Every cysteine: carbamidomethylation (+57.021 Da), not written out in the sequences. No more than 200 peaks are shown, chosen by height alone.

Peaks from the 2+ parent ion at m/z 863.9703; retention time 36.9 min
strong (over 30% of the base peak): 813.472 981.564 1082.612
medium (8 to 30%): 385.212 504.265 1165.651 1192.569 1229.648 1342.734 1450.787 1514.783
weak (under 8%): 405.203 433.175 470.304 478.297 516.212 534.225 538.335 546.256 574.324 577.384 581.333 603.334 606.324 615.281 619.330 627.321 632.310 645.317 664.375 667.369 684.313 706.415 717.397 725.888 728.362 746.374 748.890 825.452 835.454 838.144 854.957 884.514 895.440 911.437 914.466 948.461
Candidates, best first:
  LVGDLM(ox)TPAPLVVEEK	secure, 99%
PTMs: oxidation on M6
Calculated mass: 1725.9223 Da
Measured neutral mass: 1725.926 Da
Residues whose order the peaks leave open: L1-V2, G3-D4, P10-L11, E14-K16
Fragment assignments:
m/z 385.212: b4
m/z 405.203: y3
m/z 433.175: int GDLM(ox)
m/z 504.265: y4
m/z 581.333: b6-CH4SO
m/z 603.334: y5
m/z 606.324: y11-H2O²⁺
m/z 627.321: b6-H2O
m/z 667.369: int PLVVEE
m/z 728.362: b7-H2O
m/z 746.374: b7
m/z 748.890: y14-H2O²⁺
m/z 813.472: y7
m/z 854.957: precursor-H2O²⁺
m/z 884.514: y8
m/z 914.466: b9
m/z 981.564: y9
m/z 1082.612: y10
m/z 1165.651: y11-CH4SO
m/z 1229.648: y11
m/z 1342.734: y12
m/z 1450.787: y14-CH4SO
m/z 1514.783: y14

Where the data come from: In terms of species, the sample is from Arabidopsis thaliana. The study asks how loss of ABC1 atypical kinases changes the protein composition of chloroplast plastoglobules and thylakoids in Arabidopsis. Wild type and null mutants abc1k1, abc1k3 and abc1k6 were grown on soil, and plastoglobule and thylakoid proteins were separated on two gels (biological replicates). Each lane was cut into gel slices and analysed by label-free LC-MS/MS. Recorded for this sample: strain: Col-0; time: 2.5 weeks growth; medium: soil, 16 hour photoperiod. The peptides come from proteins digested with trypsin. The measurements were made on Q Exactive.